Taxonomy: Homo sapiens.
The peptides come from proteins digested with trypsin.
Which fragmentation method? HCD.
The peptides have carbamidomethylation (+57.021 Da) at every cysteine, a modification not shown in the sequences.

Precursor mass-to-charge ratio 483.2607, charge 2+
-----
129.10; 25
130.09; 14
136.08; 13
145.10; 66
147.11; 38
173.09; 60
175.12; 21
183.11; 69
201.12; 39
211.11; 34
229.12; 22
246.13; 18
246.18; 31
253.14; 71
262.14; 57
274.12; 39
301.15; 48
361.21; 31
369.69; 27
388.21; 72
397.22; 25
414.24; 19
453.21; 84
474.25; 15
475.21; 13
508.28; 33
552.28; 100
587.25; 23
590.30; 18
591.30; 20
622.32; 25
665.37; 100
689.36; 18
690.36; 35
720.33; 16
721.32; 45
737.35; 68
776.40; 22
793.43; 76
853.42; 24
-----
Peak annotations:
175.12 → y1
453.21 → y3
552.28 → y4
665.37 → y5
793.43 → y6
397.22 → y6²⁺
173.09 → b2
301.15 → b3
414.24 → b4
776.40 → y6-NH3
388.21 → y6-H2O²⁺
145.10 → a2
474.25 → precursor-H2O²⁺
136.08 → immonium Y
Candidates, best first: {"TAQLVYDR": "99%"}
Formula: C42H68N12O14 | Calculated monoisotopic mass: 964.4978 Da | Precursor error: +9.4 ppm | Share of listed intensity explained: 46% | Backbone bonds with an ion: 5 of 7 | Protein: Ectonucleoside triphosphate diphosphohydrolase 7 (ENTPD7, Q9NQZ7) | Protein positions: 502-509 | Neutral mass: 964.507 Da | Order not shown by the fragments: T1-A2, Y6-D7